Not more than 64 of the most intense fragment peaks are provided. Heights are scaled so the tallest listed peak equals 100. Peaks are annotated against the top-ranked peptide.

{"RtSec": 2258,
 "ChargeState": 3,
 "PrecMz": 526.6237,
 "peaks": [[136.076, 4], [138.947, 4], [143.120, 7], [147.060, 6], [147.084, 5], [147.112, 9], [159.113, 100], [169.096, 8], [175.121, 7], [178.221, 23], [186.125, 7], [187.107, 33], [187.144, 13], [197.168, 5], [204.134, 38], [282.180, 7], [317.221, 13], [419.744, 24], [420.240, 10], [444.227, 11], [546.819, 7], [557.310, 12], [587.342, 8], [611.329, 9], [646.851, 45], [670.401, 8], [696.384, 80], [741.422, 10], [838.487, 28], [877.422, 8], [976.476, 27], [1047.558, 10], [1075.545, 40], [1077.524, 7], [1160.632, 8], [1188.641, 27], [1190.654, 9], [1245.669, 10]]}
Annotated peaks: imm. Y (136.076), y1 (147.112), y3^2 (159.113), b2-18 (169.096), y2-18 (186.125), b2 (187.107), y2 (204.134), y3 (317.221), y10^2 (611.329), y11^2 (646.851), y12^2 (696.384)
Candidates:
- SVVAELRDEYVIGK 90%
Modifications: none; Elemental formula: C70H116N18O23; Calculated monoisotopic mass: 1576.8461 Da; Intensity explained: 50%; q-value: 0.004; Neutral mass: 1576.849 Da

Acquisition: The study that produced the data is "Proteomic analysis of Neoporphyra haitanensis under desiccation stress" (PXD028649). Sample: Pyropia haitanensis. Experimental condition: material: thalli; treatment: hydrated (control). Digestion was done with trypsin. MS2 spectra: HCD, acquired on Orbitrap Fusion Lumos.